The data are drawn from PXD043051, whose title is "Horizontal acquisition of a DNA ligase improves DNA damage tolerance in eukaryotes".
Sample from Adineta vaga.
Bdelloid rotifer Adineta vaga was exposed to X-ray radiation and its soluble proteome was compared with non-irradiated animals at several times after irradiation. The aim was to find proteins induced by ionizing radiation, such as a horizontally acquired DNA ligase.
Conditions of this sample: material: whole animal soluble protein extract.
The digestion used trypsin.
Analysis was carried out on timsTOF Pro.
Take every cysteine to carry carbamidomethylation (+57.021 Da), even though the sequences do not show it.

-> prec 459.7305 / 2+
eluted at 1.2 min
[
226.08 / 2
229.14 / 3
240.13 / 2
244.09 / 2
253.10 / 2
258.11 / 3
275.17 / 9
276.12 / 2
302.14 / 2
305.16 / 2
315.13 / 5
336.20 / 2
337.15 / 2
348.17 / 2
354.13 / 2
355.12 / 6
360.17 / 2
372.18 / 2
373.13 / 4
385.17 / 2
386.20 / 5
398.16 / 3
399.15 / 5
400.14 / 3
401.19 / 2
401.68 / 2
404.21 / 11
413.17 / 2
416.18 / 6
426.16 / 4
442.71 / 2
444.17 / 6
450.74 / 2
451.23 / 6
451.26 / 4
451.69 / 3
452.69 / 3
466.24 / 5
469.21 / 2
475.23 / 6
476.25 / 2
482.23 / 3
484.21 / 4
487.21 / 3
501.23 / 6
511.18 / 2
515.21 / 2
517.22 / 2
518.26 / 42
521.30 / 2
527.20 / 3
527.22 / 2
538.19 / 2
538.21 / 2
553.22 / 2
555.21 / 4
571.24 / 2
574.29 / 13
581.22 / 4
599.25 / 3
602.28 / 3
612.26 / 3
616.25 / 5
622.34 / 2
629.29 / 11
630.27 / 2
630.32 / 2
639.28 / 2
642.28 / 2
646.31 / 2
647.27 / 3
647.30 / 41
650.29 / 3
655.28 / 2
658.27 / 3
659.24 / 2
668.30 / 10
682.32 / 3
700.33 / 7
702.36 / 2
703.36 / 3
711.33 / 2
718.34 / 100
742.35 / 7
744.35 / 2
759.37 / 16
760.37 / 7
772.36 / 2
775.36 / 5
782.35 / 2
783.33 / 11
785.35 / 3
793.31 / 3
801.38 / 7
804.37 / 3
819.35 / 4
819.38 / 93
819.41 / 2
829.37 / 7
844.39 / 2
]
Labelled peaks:
m/z 275.17: y3 +AGK
m/z 404.21: y4 +E
m/z 518.26: y5 +N
m/z 647.30: y6 +E
m/z 718.34: y7 +A
m/z 819.38: y8 +T
m/z 386.20: y4-18
m/z 501.23: y5-17
m/z 629.29: y6-18
m/z 630.27: y6-17
m/z 700.33: y7-18
m/z 801.38: y8-18
m/z 401.19: y8-18^2
m/z 401.68: y8-17^2
m/z 244.09: internal EN
m/z 302.14: internal TAE
m/z 355.12: internal ENE-18
m/z 373.13: internal ENE
m/z 416.18: internal TAEN
m/z 444.17: internal AENE
ID: VTAENEAGK
How sure: confident
Alternative assignments: nothing close
Calculated mass: 917.4454 Da
Mass error: +1.1 ppm
Matched intensity: 57%
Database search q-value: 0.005
Measured neutral mass: 917.446 Da